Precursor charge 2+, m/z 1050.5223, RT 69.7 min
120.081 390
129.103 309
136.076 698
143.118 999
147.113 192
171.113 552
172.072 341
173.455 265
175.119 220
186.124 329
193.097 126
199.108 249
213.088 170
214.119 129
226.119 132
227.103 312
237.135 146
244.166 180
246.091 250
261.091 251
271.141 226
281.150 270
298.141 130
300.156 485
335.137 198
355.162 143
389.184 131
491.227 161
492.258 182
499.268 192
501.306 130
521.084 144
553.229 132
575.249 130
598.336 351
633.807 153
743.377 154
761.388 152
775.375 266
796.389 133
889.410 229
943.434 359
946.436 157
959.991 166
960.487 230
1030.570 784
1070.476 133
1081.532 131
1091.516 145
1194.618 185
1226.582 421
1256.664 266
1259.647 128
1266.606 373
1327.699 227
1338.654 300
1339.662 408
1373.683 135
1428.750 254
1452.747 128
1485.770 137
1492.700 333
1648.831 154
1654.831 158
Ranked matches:
* GLEFGGSLIRPEATGYGNVY, probability 50%
* GIEFGGSLIRPEATGYGNVY, probability 50%
Precursor neutral mass: 2099.030 Da
Marked peaks (top candidate): 143.118 (a2), 1030.570 (b10), 136.076 (imm. Y), 171.113 (b2), 300.156 (b3), 1226.582 (y11), 1339.662 (y12), 120.081 (imm. F), 172.072 (GN internal), 186.124 (NV-CO internal), 227.103 (PE internal), 281.150 (y2), 1256.664 (b12), 1428.750 (b14), 199.108 (PE-CO internal), 960.487 (b19^2 isotope), 1327.699 (b13), 271.141 (GNV internal), 335.137 (YGN internal), 959.991 (b19^2), 1648.831 (b16), 761.388 (b8), 1485.770 (b15), 1070.476 (y10), 298.141 (PEA internal), 214.119 (NV internal), 1452.747 (y13)

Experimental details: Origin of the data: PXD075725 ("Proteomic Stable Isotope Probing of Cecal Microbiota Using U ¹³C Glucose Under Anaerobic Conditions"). Proteomic stable isotope probing was used to identify active members of mouse cecal microbiota that assimilate carbon from glucose. Cecal microbiota were incubated anaerobically in deoxygenated M9 medium with 100% U-13C glucose, and proteins were analysed by metaproteomics to measure 13C incorporation. Recorded for this sample: organism: mouse cecal microbiota; treatment: 100% U-13C glucose labelling; medium: deoxygenated M9 medium with 0.3 g/L sodium thioglycolate; setting: anaerobic incubation. Protease: trypsin. Instrument: Orbitrap Fusion Lumos; fragmentation: HCD.